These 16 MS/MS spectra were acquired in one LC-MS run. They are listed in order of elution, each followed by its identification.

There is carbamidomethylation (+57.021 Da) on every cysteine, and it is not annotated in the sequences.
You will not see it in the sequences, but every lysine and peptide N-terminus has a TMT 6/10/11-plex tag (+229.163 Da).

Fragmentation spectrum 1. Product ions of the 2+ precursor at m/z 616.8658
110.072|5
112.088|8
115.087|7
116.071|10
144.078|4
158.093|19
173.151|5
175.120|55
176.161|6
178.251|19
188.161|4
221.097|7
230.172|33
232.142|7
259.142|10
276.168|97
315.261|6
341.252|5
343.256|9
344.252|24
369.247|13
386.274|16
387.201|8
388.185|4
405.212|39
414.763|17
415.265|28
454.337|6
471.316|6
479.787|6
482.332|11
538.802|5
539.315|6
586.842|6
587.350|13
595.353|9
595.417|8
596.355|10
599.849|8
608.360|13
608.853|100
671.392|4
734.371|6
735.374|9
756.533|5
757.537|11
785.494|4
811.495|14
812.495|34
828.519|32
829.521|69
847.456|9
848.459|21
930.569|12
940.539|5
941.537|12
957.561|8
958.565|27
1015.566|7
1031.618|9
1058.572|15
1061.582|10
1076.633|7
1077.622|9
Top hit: RIITDETR
Est. probability: 98%
Runners-up: none
Theoretical neutral mass: 1231.7087 Da; Error: +6.7 ppm; Bonds covered: 5 of 7; From protein: Ketol-acid reductoisomerase (NADP(+)) (ilvC, B8FU98); Organism: Desulfitobacterium hafniense
Assigned peaks: 276.17 [y2]; 175.12 [y1]; 405.21 [y3]; 230.17 [cleaved tag]; 828.52 [b5]; 158.09 [y1-NH3]; 414.76 [b5^2+]; 386.27 [b1]; 811.50 [b5-NH3]; 482.33 [b2-NH3]; 259.14 [y2-NH3]; 847.46 [y7]; 112.09 [immonium R-NH3]; 595.42 [b3-NH3]; 387.20 [y3-H2O]; 957.56 [b6]; 734.37 [y6]; 940.54 [b6-NH3]; 388.19 [y3-NH3]

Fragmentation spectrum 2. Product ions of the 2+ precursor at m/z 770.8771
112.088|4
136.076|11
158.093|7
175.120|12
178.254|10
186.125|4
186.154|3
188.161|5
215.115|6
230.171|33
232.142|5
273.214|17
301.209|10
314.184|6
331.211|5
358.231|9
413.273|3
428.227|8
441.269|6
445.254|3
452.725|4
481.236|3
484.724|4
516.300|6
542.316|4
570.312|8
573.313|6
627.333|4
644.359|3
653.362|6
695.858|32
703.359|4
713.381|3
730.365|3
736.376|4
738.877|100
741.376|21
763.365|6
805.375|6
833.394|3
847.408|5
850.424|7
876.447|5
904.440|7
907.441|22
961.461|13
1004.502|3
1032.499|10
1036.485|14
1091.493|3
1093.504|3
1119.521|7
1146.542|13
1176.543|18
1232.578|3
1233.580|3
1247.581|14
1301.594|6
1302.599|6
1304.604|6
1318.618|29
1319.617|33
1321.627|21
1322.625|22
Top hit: AGM[+15.9949]EGNYGANVGR
Est. probability: 99%
Runners-up: none
Theoretical neutral mass: 1539.7303 Da; Error: +6.1 ppm; Bonds covered: 11 of 12; From protein: UPF0597 protein DSY1109 (DSY1109, Q24YJ4); Organism: Desulfitobacterium hafniense
Assigned peaks: 738.88 [prec-CH4SO^2+]; 230.17 [cleaved tag]; 907.44 [y9]; 741.38 [b6-CH4SO]; 1176.54 [y12-CH4SO]; 273.21 [a1]; 1036.49 [y10]; 961.46 [b8-CH4SO]; 1146.54 [b10-CH4SO]; 175.12 [y1]; 136.08 [immonium Y]; 1032.50 [b9-CH4SO]; 301.21 [b1]; 358.23 [b2]; 428.23 [y4-NH3]; 570.31 [b4-CH4SO]; 904.44 [b7-CH4SO]; 158.09 [y1-NH3]; 1119.52 [y11-CH4SO]; 850.42 [y8]; 805.38 [b6]; 215.12 [y2-NH3]; 314.18 [y3-NH3]; 573.31 [y6]; 441.27 [b3-CH4SO]; 232.14 [y2]; 331.21 [y3]; 736.38 [y7]; 627.33 [b5-CH4SO]; 112.09 [immonium R-NH3]; 445.25 [y4]; 833.39 [y8-NH3]

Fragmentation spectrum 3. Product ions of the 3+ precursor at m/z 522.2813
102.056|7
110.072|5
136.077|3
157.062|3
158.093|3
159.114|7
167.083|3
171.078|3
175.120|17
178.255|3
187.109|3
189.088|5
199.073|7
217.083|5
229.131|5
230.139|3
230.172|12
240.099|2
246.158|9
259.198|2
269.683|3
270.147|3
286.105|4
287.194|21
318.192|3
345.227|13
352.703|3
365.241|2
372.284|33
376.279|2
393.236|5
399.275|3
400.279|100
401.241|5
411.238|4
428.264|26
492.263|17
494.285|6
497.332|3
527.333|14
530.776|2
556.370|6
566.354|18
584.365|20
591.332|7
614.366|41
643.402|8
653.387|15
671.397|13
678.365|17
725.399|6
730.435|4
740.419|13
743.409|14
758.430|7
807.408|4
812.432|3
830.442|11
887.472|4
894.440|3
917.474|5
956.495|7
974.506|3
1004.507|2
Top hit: GIPSSSESVM[+15.9949]VAR
Est. probability: 99%
Runners-up: none
Theoretical neutral mass: 1563.8129 Da; Error: +5.8 ppm; Bonds covered: 12 of 12; From protein: Dihydroorotase (pyrC, B8FT12); Organism: Desulfitobacterium hafniense
Assigned peaks: 400.28 [b2]; 614.37 [y6-CH4SO]; 372.28 [a2]; 428.26 [y4-CH4SO]; 287.19 [b1]; 584.37 [b4]; 566.35 [b4-H2O]; 175.12 [y1]; 492.26 [y4]; 678.37 [y6]; 653.39 [b5-H2O]; 527.33 [y5-CH4SO]; 743.41 [y7-CH4SO]; 671.40 [b5]; 345.23 [y3]; 740.42 [b6-H2O]; 230.17 [cleaved tag]; 830.44 [y8-CH4SO]; 246.16 [y2]; 643.40 [a5]; 159.11 [int. SV-CO]; 591.33 [y5]; 758.43 [b6]; 102.06 [immonium E]; 956.50 [b8-H2O]; 199.07 [int. SE-H2O]; 556.37 [a4]; 189.09 [int. SE-CO]; 229.13 [y2-NH3]; 217.08 [int. SE]; 917.47 [y9-CH4SO]; 807.41 [y7]; 730.44 [a6]; 887.47 [b7]; 158.09 [y1-NH3]; 187.11 [int. SV]; 497.33 [b3]; 894.44 [y8]; 974.51 [b8]; 1004.51 [y10-CH4SO]; 259.20 [a1]

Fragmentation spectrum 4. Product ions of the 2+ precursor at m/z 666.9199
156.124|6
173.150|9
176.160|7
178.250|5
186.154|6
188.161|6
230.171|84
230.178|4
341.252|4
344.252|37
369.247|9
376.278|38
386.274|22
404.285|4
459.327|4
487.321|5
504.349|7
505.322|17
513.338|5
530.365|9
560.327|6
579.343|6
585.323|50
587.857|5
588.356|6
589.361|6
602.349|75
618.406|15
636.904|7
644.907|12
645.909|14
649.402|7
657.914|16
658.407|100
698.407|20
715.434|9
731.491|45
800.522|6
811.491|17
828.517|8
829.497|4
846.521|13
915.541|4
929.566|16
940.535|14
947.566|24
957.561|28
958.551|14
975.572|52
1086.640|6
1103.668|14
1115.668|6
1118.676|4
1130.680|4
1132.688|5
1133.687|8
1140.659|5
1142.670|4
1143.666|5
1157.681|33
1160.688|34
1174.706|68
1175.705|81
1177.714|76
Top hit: RTDLLEK
Est. probability: 99%
Runners-up: none
Theoretical neutral mass: 1331.8178 Da; Error: +5.5 ppm; Bonds covered: 6 of 6; From protein: Citrate lyase alpha chain (Dhaf_4206, B8FTX1); Organism: Desulfitobacterium hafniense
Assigned peaks: 658.41 [prec-NH3^2+]; 230.17 [cleaved tag]; 602.35 [b3]; 585.32 [b3-NH3]; 731.49 [y4]; 376.28 [y1]; 957.56 [b6]; 947.57 [y6]; 386.27 [b1]; 698.41 [b4-NH3]; 505.32 [y2]; 811.49 [b5-NH3]; 657.91 [prec-H2O^2+]; 929.57 [a6]; 618.41 [y3]; 940.54 [b6-NH3]; 846.52 [y5]; 715.43 [b4]; 828.52 [b5]; 800.52 [a5]; 487.32 [b2]; 459.33 [a2]; 829.50 [y5-NH3]

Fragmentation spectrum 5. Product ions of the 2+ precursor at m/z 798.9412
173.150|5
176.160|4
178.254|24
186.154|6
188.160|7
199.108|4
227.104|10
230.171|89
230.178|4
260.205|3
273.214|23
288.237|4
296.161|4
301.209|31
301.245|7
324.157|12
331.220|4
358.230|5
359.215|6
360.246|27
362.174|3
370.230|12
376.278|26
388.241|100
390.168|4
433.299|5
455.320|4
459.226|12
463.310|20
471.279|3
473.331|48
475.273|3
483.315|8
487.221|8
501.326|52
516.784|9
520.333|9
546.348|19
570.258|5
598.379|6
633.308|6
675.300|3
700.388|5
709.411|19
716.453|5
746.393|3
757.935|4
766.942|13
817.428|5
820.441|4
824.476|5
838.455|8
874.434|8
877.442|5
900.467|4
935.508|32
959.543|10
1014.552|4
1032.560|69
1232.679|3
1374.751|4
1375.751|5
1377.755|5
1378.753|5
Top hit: ASLPPEYM[+15.9949]SK
Est. probability: 99%
Runners-up: none
Theoretical neutral mass: 1595.8635 Da; Error: +2.7 ppm; Bonds covered: 7 of 9; From protein: Peptidoglycan-binding LysM (Dhaf_2273, B8FSU3); Organism: Desulfitobacterium hafniense
Assigned peaks: 388.24 [b2]; 230.17 [cleaved tag]; 1032.56 [y7-CH4SO]; 501.33 [b3]; 473.33 [a3]; 935.51 [y6-CH4SO]; 301.21 [b1]; 360.25 [a2]; 376.28 [y1]; 273.21 [a1]; 463.31 [y2]; 709.41 [y4-CH4SO]; 546.35 [y3-CH4SO]; 766.94 [prec-CH4SO^2+]; 370.23 [b2-H2O]; 324.16 [int. PPE]; 227.10 [int. PE]; 483.32 [b3-H2O]; 838.46 [y5-CH4SO]; 487.22 [int. PPEY]; 598.38 [b4]; 824.48 [b6]; 199.11 [int. PE-CO]; 390.17 [int. PEY]; 1232.68 [y9-CH4SO]

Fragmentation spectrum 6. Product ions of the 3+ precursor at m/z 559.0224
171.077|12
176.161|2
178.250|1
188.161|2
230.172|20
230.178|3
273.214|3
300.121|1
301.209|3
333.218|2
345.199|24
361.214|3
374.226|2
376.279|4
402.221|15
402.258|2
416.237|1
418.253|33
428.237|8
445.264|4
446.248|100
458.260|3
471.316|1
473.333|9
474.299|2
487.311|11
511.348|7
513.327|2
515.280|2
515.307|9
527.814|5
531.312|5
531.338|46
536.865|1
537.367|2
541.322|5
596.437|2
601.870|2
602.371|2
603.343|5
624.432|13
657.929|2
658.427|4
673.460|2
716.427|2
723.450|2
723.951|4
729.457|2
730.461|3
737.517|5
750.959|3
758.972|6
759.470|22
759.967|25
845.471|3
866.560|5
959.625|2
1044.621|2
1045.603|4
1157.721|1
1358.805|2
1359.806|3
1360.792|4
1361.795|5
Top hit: MLEIEKPK
Est. probability: 85%
Runners-up: anything else (confidence 15%)
Theoretical neutral mass: 1674.0358 Da; Error: +5.7 ppm; Bonds covered: 7 of 7; From protein: DNA-directed RNA polymerase subunit alpha (rpoA, B8G1Z4); Organism: Desulfitobacterium hafniense
Assigned peaks: 230.17 [cleaved tag]; 473.33 [y2]; 603.34 [b3]; 376.28 [y1]; 361.21 [b1]; 845.47 [b5]; 657.93 [y7^2+]; 716.43 [b4]; 474.30 [b2]; 602.37 [b6^2+ isotope]; 601.87 [b6^2+]; 333.22 [a1]; 537.37 [y5^2+ isotope]; 536.87 [y5^2+]; 471.32 [y4-H2O^2+]

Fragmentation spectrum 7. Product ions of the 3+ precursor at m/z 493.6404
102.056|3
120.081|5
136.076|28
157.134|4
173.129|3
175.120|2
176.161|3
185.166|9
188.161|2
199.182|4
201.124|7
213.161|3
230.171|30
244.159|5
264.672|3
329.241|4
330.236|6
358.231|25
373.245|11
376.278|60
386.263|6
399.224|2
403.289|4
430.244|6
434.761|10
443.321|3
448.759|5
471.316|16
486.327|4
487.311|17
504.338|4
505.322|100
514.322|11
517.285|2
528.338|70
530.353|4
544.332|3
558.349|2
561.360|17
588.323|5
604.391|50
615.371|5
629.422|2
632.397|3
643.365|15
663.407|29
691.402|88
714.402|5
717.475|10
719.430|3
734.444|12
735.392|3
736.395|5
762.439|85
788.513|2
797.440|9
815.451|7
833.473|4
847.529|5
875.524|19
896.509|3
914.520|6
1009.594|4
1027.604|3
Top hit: QLGYALVEK
Est. probability: 99%
Runners-up: none
Theoretical neutral mass: 1477.8910 Da; Error: +5.6 ppm; Bonds covered: 8 of 8; From protein: Phosphoribosylamine--glycine ligase (purD, B8FP07); Organism: Desulfitobacterium hafniense
Assigned peaks: 505.32 [y2]; 691.40 [b4]; 762.44 [b5]; 528.34 [b3]; 376.28 [y1]; 604.39 [y3]; 230.17 [cleaved tag]; 663.41 [a4]; 136.08 [immonium Y]; 358.23 [b1]; 875.52 [b6]; 487.31 [y2-H2O]; 471.32 [b2]; 734.44 [a5]; 717.48 [y4]; 185.17 [int. LV-CO]; 330.24 [a1]; 244.16 [y2-H2O^2+]; 847.53 [a6]; 443.32 [a2]; 213.16 [int. LV]; 102.06 [immonium E]; 788.51 [y5]

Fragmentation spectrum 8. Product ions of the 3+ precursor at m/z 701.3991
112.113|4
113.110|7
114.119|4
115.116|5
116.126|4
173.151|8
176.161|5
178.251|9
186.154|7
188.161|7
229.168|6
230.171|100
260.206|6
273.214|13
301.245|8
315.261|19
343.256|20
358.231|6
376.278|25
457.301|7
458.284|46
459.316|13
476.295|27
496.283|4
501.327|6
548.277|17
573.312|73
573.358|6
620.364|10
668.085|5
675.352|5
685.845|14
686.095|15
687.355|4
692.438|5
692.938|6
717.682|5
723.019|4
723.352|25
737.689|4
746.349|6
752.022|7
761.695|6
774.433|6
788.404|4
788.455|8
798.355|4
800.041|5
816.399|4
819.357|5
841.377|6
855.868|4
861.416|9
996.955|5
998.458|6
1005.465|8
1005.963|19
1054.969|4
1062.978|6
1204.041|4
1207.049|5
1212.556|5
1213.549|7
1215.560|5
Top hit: QVYPAPAPPFENSVK
Est. probability: 90%
Runners-up: none
Theoretical neutral mass: 2101.1614 Da; Error: +6.7 ppm; Bonds covered: 5 of 14; From protein: Secreted protein (Dhaf_3465, B8FQ22); Organism: Desulfitobacterium hafniense
Assigned peaks: 230.17 [cleaved tag]; 376.28 [y1]; 620.36 [b3]; 788.46 [b5]; 457.30 [b2]; 358.23 [b1]

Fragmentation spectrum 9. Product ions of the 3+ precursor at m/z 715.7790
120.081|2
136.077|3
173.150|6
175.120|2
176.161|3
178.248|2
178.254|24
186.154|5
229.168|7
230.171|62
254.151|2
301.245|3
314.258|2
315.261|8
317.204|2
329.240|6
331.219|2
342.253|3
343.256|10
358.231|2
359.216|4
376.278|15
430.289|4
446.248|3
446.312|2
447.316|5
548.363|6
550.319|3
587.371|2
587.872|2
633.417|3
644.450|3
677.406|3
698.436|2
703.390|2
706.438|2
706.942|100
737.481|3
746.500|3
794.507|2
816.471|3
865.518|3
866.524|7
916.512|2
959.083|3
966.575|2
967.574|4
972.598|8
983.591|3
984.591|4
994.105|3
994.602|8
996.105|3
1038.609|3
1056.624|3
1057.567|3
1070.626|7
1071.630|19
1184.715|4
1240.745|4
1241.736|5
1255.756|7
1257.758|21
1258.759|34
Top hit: SEIGSLKPEIGSLK
Est. probability: 90%
Runners-up: none
Theoretical neutral mass: 2144.3025 Da; Error: +5.9 ppm; Bonds covered: 8 of 13; From protein: Uncharacterized protein (Dhaf_3936, B8FSG2); Organism: Desulfitobacterium hafniense
Assigned peaks: 230.17 [cleaved tag]; 376.28 [y1]; 972.60 [y7]; 446.25 [b2]; 633.42 [y4]; 816.47 [b6]; 746.50 [y5]; 587.87 [b7^2+ isotope]; 703.39 [b5]; 317.20 [b1]; 587.37 [b7^2+]

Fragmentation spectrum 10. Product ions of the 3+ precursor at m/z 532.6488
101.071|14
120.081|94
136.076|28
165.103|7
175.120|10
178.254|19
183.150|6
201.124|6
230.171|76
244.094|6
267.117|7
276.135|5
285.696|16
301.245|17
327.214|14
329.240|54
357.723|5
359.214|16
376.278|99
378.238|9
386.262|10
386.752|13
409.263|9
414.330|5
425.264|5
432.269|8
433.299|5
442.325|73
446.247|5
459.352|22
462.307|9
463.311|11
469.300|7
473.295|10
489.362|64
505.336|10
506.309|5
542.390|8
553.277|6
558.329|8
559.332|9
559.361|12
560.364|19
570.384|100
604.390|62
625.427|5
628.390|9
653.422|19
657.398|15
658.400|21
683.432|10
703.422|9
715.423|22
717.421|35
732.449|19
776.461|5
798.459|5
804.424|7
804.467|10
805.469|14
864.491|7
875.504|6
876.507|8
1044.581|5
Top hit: VIQM[+15.9949]FQDIK
Est. probability: 99%
Runners-up: none
Theoretical neutral mass: 1594.9158 Da; Error: +5.5 ppm; Bonds covered: 8 of 8; From protein: Citrate synthase (Dhaf_0903, B8FY79); Organism: Desulfitobacterium hafniense
Assigned peaks: 570.38 [b3]; 376.28 [y1]; 120.08 [immonium F]; 230.17 [cleaved tag]; 442.33 [b2]; 489.36 [y2]; 604.39 [y3]; 329.24 [b1]; 717.42 [b4]; 715.42 [y4-NH3]; 732.45 [y4]; 653.42 [b4-CH4SO]; 301.25 [a1]; 101.07 [immonium Q]; 542.39 [a3]; 864.49 [b5]; 244.09 [int. QD]; 357.72 [y4-H2O^2+]; 276.14 [int. FQ]; 414.33 [a2]
Another precursor seems to contribute: SEIVFAYPSK [z=3] - 446.25 [b2]; 463.31 [y2]; 559.33 [b3]; 560.36 [y3]; 658.40 [b4]; 805.47 [b5]; 876.51 [b6]

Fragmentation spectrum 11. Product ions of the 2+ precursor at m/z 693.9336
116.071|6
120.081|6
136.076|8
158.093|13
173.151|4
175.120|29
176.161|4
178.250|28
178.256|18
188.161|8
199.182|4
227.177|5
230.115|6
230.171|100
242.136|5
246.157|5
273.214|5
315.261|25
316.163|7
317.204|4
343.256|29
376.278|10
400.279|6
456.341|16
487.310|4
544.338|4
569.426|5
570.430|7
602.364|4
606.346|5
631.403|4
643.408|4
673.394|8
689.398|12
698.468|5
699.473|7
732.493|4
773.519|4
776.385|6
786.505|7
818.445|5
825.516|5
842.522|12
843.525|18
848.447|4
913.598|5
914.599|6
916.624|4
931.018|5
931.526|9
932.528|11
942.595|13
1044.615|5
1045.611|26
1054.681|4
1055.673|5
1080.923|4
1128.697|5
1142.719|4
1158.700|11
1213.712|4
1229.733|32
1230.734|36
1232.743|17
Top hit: ILLESGVISAR
Est. probability: 99%
Runners-up: none
Theoretical neutral mass: 1385.8445 Da; Error: +5.9 ppm; Bonds covered: 9 of 10; From protein: Transcriptional regulator, ArsR family (Dhaf_3114, B8G076); Organism: Desulfitobacterium hafniense
Assigned peaks: 230.17 [cleaved tag]; 343.26 [b1]; 175.12 [y1]; 315.26 [a1]; 456.34 [b2]; 158.09 [y1-NH3]; 689.40 [y7]; 842.52 [b6]; 932.53 [y9 isotope]; 931.53 [y9]; 316.16 [y3-NH3]; 698.47 [b4]; 818.45 [y8]; 246.16 [y2]; 569.43 [b3]; 1044.62 [y10]; 602.36 [y6]; 1054.68 [b8]

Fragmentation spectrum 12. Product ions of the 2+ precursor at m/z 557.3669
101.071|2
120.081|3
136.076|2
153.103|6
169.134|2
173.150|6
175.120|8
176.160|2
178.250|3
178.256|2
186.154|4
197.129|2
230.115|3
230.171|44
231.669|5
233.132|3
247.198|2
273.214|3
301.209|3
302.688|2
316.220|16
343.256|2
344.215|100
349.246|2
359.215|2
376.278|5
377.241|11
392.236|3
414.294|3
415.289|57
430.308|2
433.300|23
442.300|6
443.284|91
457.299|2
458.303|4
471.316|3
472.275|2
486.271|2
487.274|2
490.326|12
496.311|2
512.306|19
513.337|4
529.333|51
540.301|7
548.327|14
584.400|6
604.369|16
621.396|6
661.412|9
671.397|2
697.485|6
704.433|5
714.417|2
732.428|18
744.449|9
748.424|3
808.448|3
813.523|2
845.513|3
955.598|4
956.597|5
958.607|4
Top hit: ALGLLIER
Est. probability: 90%
Runners-up: none
Theoretical neutral mass: 1112.7120 Da; Error: +6.5 ppm; Bonds covered: 6 of 7; From protein: DNA polymerase I (Dhaf_0971, B8FYE5); Organism: Desulfitobacterium hafniense
Assigned peaks: 230.17 [cleaved tag]; 175.12 [y1]; 697.49 [b5]; 584.40 [b4]; 273.21 [a1]; 301.21 [b1]; 471.32 [b3]; 414.29 [b2]; 813.52 [y7]

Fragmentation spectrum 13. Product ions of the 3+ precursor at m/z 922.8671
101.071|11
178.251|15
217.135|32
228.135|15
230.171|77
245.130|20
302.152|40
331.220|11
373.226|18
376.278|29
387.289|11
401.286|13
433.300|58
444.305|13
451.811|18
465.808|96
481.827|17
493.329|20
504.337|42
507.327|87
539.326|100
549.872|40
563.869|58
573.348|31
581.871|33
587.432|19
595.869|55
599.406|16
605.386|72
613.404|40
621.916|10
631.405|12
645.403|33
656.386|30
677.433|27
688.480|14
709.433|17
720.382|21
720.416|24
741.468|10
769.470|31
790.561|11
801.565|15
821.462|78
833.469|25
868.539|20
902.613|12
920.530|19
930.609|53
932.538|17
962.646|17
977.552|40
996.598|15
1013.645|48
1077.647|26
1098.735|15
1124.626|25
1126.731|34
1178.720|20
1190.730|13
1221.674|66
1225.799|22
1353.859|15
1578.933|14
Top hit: KTLEM[+15.9949]IVQQPFGVTDTAGK
Est. probability: 99%
Runners-up: none
Theoretical neutral mass: 2765.5606 Da; Error: +6.8 ppm; Bonds covered: 18 of 18; From protein: Small ribosomal subunit protein uS9 (rpsI, B8FW05); Organism: Desulfitobacterium hafniense
Assigned peaks: 539.33 [b5^2+]; 465.81 [b4^2+]; 821.46 [y6]; 230.17 [cleaved tag]; 605.39 [y4]; 1221.67 [y10]; 433.30 [y2]; 595.87 [b6^2+]; 930.61 [b4]; 1013.65 [b5-CH4SO]; 504.34 [y3]; 977.55 [y8]; 302.15 [int. PFG]; 1126.73 [b6-CH4SO]; 645.40 [b7^2+]; 217.14 [int. PF-CO]; 376.28 [y1]; 1077.65 [b5]; 1124.63 [y9]; 720.42 [y5]; 1225.80 [b7-CH4SO]; 245.13 [int. PF]; 920.53 [y7]; 587.43 [b1]; 709.43 [b8^2+]; 1353.86 [b8-CH4SO]; 228.14 [int. VQ]; 801.57 [b3]; 688.48 [b2]; 1190.73 [b6]; 401.29 [b3^2+]; 902.61 [a4]; 101.07 [immonium Q]

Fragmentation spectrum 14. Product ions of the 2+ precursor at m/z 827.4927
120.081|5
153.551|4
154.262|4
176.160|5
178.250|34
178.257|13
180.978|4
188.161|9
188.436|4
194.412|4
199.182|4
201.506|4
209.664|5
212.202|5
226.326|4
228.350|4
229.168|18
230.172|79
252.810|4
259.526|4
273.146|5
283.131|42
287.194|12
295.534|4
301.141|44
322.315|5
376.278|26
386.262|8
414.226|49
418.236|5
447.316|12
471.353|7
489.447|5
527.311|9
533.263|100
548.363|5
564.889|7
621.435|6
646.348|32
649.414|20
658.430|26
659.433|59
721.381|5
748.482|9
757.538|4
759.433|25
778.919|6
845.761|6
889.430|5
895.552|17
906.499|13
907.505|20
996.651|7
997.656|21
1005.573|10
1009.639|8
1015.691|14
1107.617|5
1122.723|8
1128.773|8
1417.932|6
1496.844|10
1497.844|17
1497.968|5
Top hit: GMDIIFVTTAK
Est. probability: 99%
Runners-up: none
Theoretical neutral mass: 1652.9577 Da; Error: +7.9 ppm; Bonds covered: 10 of 10; From protein: Large ribosomal subunit protein uL5 (rplE, B8G1X8); Organism: Desulfitobacterium hafniense
Assigned peaks: 533.26 [b3]; 230.17 [cleaved tag]; 646.35 [b4]; 376.28 [y1]; 759.43 [b5]; 649.41 [y4]; 895.55 [y6]; 906.50 [b6]; 287.19 [b1]; 447.32 [y2]; 1005.57 [b7]; 748.48 [y5]; 120.08 [immonium F]; 418.24 [b2]; 548.36 [y3]

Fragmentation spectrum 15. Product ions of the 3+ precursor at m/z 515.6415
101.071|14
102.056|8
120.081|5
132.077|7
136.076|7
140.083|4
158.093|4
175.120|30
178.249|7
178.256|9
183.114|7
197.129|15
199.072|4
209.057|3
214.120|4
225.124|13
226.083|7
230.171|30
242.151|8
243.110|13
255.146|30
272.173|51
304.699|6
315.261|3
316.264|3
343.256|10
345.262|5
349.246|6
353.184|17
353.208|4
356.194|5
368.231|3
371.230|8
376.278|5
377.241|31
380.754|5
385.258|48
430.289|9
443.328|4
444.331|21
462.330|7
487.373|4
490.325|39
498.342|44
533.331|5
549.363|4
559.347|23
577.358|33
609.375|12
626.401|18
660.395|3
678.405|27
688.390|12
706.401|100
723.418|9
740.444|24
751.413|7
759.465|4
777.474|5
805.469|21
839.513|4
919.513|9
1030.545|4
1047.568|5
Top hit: FLSEVNQIIPR
Est. probability: 99%
Runners-up: none
Theoretical neutral mass: 1543.8925 Da; Error: +6.6 ppm; Bonds covered: 10 of 10; From protein: Teichoic acid D-alanyltransferase (Dhaf_0166, B8FZF1); Organism: Desulfitobacterium hafniense
Assigned peaks: 706.40 [b4]; 272.17 [y2]; 385.26 [y3]; 498.34 [y4]; 490.33 [b2]; 577.36 [b3]; 377.24 [b1]; 175.12 [y1]; 255.15 [y2-NH3]; 230.17 [cleaved tag]; 678.41 [a4]; 740.44 [y6]; 559.35 [b3-H2O]; 805.47 [b5]; 626.40 [y5]; 101.07 [immonium Q]; 243.11 [int. NQ]; 688.39 [b4-H2O]; 609.38 [y5-NH3]; 723.42 [y6-NH3]; 919.51 [b6]; 242.15 [int. QI]; 102.06 [immonium E]; 462.33 [a2]; 349.25 [a1]; 120.08 [immonium F]; 356.19 [int. NQI]; 1047.57 [b7]; 777.47 [a5]; 158.09 [y1-NH3]; 1030.55 [b7-NH3]; 549.36 [a3]; 214.12 [int. VN]; 839.51 [y7]; 368.23 [y3-NH3]

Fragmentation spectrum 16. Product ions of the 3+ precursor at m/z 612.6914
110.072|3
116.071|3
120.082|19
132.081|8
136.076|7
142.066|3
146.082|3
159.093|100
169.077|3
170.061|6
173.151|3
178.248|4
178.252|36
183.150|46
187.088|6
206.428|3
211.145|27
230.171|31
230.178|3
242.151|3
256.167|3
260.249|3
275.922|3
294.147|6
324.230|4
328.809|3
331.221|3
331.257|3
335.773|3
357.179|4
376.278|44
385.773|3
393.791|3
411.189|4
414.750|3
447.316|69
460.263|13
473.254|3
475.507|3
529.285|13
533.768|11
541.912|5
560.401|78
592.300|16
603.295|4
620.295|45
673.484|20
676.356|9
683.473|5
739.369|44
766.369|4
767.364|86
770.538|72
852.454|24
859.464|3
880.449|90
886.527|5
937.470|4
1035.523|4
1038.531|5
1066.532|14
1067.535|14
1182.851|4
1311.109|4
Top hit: TECFLWPIIAK
Est. probability: 99%
Runners-up: none
Theoretical neutral mass: 1835.0421 Da; Error: +5.6 ppm; Bonds covered: 10 of 10; From protein: DEAD/DEAH box helicase domain protein (Dhaf_0631, B8FV51); Organism: Desulfitobacterium hafniense
Assigned peaks: 159.09 [immonium W]; 880.45 [b5]; 767.36 [b4]; 560.40 [y3]; 770.54 [y5]; 447.32 [y2]; 183.15 [int. PI-CO]; 620.30 [b3]; 376.28 [y1]; 739.37 [a4]; 230.17 [cleaved tag]; 211.15 [int. PI]; 852.45 [a5]; 673.48 [y4]; 120.08 [immonium F]; 592.30 [a3]; 1067.54 [b6 isotope]; 1066.53 [b6]; 460.26 [b2]; 1038.53 [a6]; 324.23 [int. PII]; 331.22 [b1]; 385.77 [y5^2+]

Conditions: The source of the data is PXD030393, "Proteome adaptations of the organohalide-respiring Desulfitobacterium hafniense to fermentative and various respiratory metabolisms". Sample organism: Desulfitobacterium hafniense DCB-2. Sample details: strain: DCB-2; material: cells; extract: OFF-Gel peptide fraction; fraction: 07. Digested with trypsin. Spectra were recorded on Orbitrap Fusion Lumos using HCD fragmentation.